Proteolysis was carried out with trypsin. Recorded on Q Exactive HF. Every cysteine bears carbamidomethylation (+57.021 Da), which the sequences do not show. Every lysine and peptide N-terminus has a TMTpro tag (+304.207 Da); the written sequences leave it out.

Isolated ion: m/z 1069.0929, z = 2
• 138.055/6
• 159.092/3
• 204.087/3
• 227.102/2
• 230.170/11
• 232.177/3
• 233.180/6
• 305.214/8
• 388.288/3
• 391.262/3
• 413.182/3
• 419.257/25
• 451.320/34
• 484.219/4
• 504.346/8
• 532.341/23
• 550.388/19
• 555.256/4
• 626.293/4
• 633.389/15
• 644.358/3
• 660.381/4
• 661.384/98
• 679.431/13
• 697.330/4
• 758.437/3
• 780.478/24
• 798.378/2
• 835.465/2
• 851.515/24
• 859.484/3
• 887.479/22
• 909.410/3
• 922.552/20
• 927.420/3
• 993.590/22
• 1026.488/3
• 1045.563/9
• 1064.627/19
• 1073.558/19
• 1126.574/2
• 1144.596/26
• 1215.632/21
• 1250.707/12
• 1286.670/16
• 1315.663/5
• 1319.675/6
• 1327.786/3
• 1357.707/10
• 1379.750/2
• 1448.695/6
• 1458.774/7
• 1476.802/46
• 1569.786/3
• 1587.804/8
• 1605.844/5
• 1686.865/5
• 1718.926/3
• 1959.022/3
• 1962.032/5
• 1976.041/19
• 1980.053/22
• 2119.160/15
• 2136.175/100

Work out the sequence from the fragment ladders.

The precursor at m/z 1069.0929 with charge 2+ has a neutral mass of 2136.171 Da.

y series, reading in from the C-terminus, initial value water plus a proton (19.018):
y1 451.320: +432.302 = K(+304.21)
y2 550.388: +99.068 = V
y3 679.431: +129.043 = E
y4 780.478: +101.047 = T
y5 851.515: +71.037 = A
y6 922.552: +71.037 = A
y7 993.590: +71.038 = A
y8 1064.627: +71.037 = A
y9 1250.707: +186.080 = W
y10 1379.750: +129.043 = E
y11 1476.802: +97.052 = P
y12 1605.844: +129.042 = E
y13 1718.926: +113.082 = L/I
Remaining mass between the last y ion and MH+: 418.25 = N with the terminal +304.21

For the b series, read from the N-terminus and start from a proton (1.007):
b1 419.257: +418.250 = N with the terminal +304.21
b2 532.341: +113.084 = L/I
b3 661.384: +129.043 = E
b4 758.437: +97.053 = P
b5 887.479: +129.042 = E
b6 1073.558: +186.079 = W
b7 1144.596: +71.038 = A
b8 1215.632: +71.036 = A
b9 1286.670: +71.038 = A
b10 1357.707: +71.037 = A
b12 1587.804: +230.097 = a gap (could be E + T, or M + V, in either order)
b13 1686.865: +99.061 = V
Step from the last b ion to MH+ less water: 432.30 = K(+304.21)

Answer: the peptide is NLEPEWAAAATEVK, with calculated mass 2136.171 Da. The steps do not tell L from I, so the letters chosen there are not shown by the ladders.

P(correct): 0.99
Fragment ions:
mz,ion
159.09,imm(W)
227.10,int. EP
305.21,whole tag
391.26,a1
413.18,int. PEW
419.26,b1
451.32,y1
484.22,int. PEWA
504.35,a2
532.34,b2
550.39,y2
555.26,int. PEWAA
626.29,int. PEWAAA
633.39,a3
644.36,b3-17
661.38,b3
679.43,y3
758.44,b4
780.48,y4
851.52,y5
859.48,a5
887.48,b5
922.55,y6
993.59,y7
1045.56,a6
1064.63,y8
1073.56,b6
1144.60,b7
1215.63,b8
1250.71,y9
1286.67,b9
1357.71,b10
1379.75,y10
1476.80,y11
1569.79,b12-18
1587.80,b12
1605.84,y12
1686.87,b13
1718.93,y13